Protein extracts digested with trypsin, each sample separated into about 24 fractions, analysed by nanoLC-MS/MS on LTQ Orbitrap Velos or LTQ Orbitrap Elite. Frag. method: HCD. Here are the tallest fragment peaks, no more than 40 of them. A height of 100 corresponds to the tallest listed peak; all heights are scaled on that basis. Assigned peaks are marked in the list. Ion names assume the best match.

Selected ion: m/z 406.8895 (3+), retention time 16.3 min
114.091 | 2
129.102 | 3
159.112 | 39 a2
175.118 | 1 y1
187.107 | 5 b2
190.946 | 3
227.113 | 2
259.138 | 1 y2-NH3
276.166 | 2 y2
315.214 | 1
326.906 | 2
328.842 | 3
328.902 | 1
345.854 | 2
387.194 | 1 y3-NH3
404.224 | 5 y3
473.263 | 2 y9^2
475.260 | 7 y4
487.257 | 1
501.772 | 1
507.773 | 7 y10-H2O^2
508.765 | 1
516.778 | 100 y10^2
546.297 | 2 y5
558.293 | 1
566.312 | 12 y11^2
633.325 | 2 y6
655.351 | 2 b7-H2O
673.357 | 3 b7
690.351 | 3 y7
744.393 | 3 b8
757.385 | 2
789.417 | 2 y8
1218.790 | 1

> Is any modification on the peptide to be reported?
Nope.

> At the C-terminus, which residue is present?
Arginine [R].

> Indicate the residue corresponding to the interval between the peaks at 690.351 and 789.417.
A residue mass of 99.068, that of valine (V), matches the observed gap of 99.066.

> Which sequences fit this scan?
SVSRVGSAAQTR
Assignment confidence: confident

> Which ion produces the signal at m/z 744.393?
m/z 744.393 is due to b8, that is, the first 8 residues (SVSRVGSA), charge 1+.